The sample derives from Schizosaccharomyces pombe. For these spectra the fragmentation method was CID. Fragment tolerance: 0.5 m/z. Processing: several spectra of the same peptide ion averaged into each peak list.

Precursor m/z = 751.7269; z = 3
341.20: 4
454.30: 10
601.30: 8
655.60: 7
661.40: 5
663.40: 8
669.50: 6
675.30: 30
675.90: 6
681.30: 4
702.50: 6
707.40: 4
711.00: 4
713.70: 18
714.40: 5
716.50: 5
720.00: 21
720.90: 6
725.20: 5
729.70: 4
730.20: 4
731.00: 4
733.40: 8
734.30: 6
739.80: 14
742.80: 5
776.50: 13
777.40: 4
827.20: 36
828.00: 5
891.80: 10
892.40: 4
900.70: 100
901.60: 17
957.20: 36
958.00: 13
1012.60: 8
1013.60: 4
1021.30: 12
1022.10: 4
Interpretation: DPQLFTIEEAFTTVHHLVR - 90%
Modified residues: none | Chemical formula: C103H157N27O30 | Monoisotopic mass: 2252.1590 Da | Source protein: Dolichyl-diphosphooligosaccharide--protein glycosyltransferase subunit stt3 (stt3, O94335) | Stretches of unproven order: E9-V14, H15-R19
Peak annotations:
341.20	b3
454.30	b4
601.30	b5
655.60	y11 2+
661.40	y5
675.30	y17-H2O 3+
702.50	b6
713.70	y18 3+
720.00	y12 2+
776.50	y13 2+
827.20	y14 2+
891.80	y15-H2O 2+
900.70	y15 2+
957.20	y16 2+
1021.30	y17 2+